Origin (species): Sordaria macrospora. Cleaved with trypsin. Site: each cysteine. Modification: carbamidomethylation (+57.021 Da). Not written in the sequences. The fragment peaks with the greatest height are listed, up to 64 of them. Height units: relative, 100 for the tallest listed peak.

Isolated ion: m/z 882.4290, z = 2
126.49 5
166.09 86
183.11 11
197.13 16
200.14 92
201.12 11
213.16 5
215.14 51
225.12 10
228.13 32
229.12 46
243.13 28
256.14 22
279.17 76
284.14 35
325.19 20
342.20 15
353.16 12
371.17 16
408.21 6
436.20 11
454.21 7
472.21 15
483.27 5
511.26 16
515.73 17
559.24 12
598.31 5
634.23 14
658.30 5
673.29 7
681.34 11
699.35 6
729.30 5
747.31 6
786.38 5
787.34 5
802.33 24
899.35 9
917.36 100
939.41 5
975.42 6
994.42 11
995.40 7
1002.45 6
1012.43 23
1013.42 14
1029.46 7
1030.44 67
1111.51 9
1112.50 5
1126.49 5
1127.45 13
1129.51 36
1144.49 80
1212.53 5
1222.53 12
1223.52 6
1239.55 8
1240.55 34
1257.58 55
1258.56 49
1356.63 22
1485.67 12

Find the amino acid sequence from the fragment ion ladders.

With m/z 882.4290 and charge 2+, the precursor has a neutral mass of 1762.843 Da.

Start at 19.018 (water plus a proton) and follow the y series from the C-terminus:
y1 166.09: +147.07 = F
y2 279.17: +113.08 = L/I
y3 408.21: +129.04 = E
Delta mass, final y ion to intact peptide (MH+): 1355.64 = a gap that this step does not resolve

For the b series, read from the N-terminus and start from a proton (1.007):
b2 228.13: +227.12 = a gap that could be A + R, or L/I + N, or Q + V
b3 325.19: +97.06 = P
b4 511.26: +186.07 = W
b5 598.31: +87.05 = S
b6 699.35: +101.04 = T
b7 786.38: +87.03 = S
b9 1029.46: +243.08 = a gap that could be D + Q, or E + N
b10 1144.49: +115.03 = D
b11 1257.58: +113.09 = L/I
b12 1356.63: +99.05 = V
b13 1485.67: +129.04 = E
Going from the last b ion to the whole peptide (MH+ minus water): 260.17 = a gap that could be F + L/I

So far the sequence reads [gap 227.12]PWSTS[gap 243.08]DLVELF, with masses in place of the unread parts. Mass does not tell L from I, so L stands for either.

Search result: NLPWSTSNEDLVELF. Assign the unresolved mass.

227.12 = NL (calculated 227.127)
243.08 = NE (calculated 243.086)
Calculated mass 1762.841 Da; observed 1762.843 Da.

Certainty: 0.99
Ion assignments: 166.09 is y1+, 200.14 is a2+, 201.12 is int DL-CO, 213.16 is int LV, 215.14 is int EL-CO, 225.12 is int EL-H2O, 228.13 is b2+, 229.12 is int DL, 243.13 is int EL, 256.14 is int PW-CO, 279.17 is y2+, 284.14 is int PW, 325.19 is b3+, 342.20 is int LVE, 353.16 is int PWS-H2O, 371.17 is int PWS, 408.21 is y3+, 483.27 is a4+, 511.26 is b4+, 598.31 is b5+, 673.29 is int PWSTSN, 681.34 is b6-H2O+, 699.35 is b6+, 786.38 is b7+, 1012.43 is b9-NH3+, 1029.46 is b9+, 1126.49 is b10-H2O+, 1127.45 is b10-NH3+, 1144.49 is b10+, 1239.55 is b11-H2O+, 1240.55 is b11-NH3+, 1257.58 is b11+, 1356.63 is b12+, 1485.67 is b13+